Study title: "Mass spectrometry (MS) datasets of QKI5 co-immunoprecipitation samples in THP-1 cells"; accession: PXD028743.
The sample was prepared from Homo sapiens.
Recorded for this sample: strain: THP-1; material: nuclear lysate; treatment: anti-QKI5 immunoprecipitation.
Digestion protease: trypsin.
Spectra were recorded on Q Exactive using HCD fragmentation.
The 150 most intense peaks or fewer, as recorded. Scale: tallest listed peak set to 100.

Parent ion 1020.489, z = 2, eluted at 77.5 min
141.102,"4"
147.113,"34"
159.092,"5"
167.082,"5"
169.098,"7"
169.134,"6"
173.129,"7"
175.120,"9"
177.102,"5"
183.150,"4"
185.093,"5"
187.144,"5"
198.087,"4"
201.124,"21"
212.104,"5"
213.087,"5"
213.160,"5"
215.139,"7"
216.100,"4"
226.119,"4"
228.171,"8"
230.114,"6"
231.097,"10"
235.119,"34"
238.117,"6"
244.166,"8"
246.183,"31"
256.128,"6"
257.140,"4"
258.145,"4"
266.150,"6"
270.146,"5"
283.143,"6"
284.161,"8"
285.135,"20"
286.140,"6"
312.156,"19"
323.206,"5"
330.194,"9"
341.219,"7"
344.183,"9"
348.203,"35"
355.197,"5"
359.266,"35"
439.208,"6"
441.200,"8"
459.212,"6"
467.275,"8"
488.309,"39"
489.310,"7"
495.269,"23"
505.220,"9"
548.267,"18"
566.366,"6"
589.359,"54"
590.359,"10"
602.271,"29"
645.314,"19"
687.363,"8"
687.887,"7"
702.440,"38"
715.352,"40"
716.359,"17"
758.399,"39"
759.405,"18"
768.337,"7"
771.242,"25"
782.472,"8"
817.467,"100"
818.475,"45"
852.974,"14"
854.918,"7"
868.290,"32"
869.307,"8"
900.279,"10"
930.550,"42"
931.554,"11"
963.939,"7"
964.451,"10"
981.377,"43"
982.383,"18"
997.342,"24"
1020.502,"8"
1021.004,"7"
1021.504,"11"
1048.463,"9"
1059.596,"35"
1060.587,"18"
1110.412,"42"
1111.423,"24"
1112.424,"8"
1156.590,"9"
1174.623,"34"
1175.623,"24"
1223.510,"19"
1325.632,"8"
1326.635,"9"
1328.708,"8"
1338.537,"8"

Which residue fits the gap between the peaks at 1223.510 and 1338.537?
Delta = 115.027; match: aspartate (D) (residue mass 115.027).

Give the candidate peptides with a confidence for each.
IPHFGYC(triox)DEIDLTELVK (0.90)

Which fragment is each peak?
817.467: y7
589.359: y5
818.475: y7 iso1
981.377: b8
1110.412: b9
930.550: y8
715.352: b6
488.309: y4
702.440: y6
359.266: y3
1059.596: y9
348.203: b3
147.113: y1
1174.623: y10
235.119: internal PH
246.183: y2
602.271: internal PHFGY
1175.623: y10 iso1
1111.423: b9 iso1
495.269: b4
285.135: internal HF
1223.510: b10
982.383: b8 iso1
716.359: b6 iso1
931.554: y8 iso1
590.359: y5 iso1
231.097: internal TE
505.220: internal HFGY
330.194: b3-H2O
344.183: internal LTE
1112.424: b9 iso2
687.363: a6
228.171: y2-H2O
1338.537: b11
467.275: a4
215.139: internal LT
489.310: y4 iso1
963.939: y16^2
459.212: internal DLTE
286.140: internal HF iso1
439.208: internal PHFG
213.087: internal TE-H2O
187.144: internal LT-CO
213.160: internal LV
257.140: internal HF-CO
183.150: a2

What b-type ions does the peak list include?
b3, b4, b6, b8, b9, b10 and b11.

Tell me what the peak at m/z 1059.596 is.
The annotation at m/z 1059.596 is y9, which stands for the last 9 residues (EIDLTELVK), charge 1+.

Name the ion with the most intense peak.
The ion y7 accounts for m/z 817.467: the last 7 residues (DLTELVK), charge 1+.

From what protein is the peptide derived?
Lipoamide acyltransferase component of branched-chain alpha-keto acid dehydrogenase complex, mitochondrial (DBT, P11182), residues 273 to 289.